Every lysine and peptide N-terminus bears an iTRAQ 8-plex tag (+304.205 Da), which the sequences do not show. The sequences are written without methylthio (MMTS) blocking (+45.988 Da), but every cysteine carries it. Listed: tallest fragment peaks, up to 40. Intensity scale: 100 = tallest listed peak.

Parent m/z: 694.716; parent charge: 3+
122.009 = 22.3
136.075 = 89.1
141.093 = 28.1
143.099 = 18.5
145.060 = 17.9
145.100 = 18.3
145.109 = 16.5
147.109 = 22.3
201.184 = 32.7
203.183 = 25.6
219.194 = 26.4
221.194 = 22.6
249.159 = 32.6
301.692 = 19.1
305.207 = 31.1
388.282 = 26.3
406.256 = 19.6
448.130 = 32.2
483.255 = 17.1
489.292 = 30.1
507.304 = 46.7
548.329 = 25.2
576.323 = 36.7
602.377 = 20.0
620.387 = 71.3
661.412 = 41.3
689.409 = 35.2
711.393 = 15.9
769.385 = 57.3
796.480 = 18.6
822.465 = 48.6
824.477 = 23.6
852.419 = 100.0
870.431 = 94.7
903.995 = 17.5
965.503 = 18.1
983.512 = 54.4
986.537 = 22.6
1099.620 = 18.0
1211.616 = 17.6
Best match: TTLCTIIDKYIGS
Conf.: 99%
Theoretical neutral mass: 2081.1362 Da; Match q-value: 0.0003; Observed mass: 2081.126 Da; Order taken from the database: I11-S13
Ion assignments: immonium Y (136.075), y2-18 (145.060), b1 (406.256), b2-18 (489.292), b2 (507.304), internal-DK (548.329), b3-18 (602.377), b3 (620.387), internal-IDK (661.412), internal-DKY (711.393), b4 (769.385), b9(2+) (822.465), internal-IDKY (824.477), b5-18 (852.419), b5 (870.431), b10(2+) (903.995), b6-18 (965.503), b6 (983.512), y6 (986.537), y7 (1099.620), b8 (1211.616)

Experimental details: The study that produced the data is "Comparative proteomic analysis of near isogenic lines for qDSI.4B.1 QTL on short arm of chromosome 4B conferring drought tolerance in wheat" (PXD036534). Sample organism: Triticum aestivum. The enzyme used for digestion was trypsin. Instrument of acquisition: Q Exactive HF.